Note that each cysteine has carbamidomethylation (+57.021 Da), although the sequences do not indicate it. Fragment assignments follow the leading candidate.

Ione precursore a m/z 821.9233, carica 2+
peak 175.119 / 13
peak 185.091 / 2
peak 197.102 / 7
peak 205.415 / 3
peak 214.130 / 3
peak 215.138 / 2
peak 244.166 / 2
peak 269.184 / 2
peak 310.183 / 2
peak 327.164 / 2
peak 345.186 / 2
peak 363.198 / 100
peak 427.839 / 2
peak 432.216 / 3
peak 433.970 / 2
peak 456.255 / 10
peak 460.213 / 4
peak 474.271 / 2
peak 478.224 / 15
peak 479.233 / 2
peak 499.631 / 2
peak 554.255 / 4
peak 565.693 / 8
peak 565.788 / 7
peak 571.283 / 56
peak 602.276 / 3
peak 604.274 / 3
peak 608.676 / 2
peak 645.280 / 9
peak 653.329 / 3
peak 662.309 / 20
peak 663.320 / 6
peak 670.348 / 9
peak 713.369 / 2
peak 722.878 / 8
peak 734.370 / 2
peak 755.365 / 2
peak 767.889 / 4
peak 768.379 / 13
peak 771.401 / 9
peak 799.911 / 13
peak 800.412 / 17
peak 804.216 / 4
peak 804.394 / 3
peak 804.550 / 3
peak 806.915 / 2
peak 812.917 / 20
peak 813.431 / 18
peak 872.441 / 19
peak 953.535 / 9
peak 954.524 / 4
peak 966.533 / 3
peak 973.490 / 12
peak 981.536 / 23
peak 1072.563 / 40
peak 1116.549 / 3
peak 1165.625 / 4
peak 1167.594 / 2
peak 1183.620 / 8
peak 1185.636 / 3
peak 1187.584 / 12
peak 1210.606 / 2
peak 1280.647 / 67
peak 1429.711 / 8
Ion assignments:
* 175.119 = y1 +R
* 363.198 = y3 +ST
* 478.224 = y4 +D
* 662.309 = y6 +PS
* 872.441 = y8 +PI
* 973.490 = y9 +T
* 1072.563 = y10 +V
* 1187.584 = y11 +D
* 1429.711 = y13 +IE
* 214.130 = b2 +GR
* 456.255 = b4 +IE
* 571.283 = b5 +D
* 670.348 = b6 +V
* 771.401 = b7 +T
* 981.536 = b9 +PI
* 1165.625 = b11 +PS
* 1280.647 = b12 +D
* 345.186 = y3-H2O
* 460.213 = y4-H2O
* 645.280 = y6-NH3
* 197.102 = b2-NH3
* 310.183 = b3-NH3
* 554.255 = b5-NH3
* 653.329 = b6-NH3
* 953.535 = a9
* 812.917 = prec-H2O^2
* 185.091 = PS internal
Peptide matches:
- GRIEDVTPIPSDSTR | 99%
Monoisotopic mass: 1641.8322 Da
Explained intensity: 74%
Cleavages seen: 9 of 14
Protein: Small ribosomal subunit protein uS11 (RPS14, P62263)
Location: 127-141
Organism: Homo sapiens
Measured neutral mass: 1641.832 Da

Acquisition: Sample origin: Homo sapiens. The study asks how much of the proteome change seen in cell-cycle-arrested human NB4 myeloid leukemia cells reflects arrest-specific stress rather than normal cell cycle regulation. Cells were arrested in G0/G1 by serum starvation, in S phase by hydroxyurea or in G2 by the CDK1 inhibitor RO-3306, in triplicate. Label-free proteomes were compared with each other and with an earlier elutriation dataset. The experiment used HCD for fragmentation.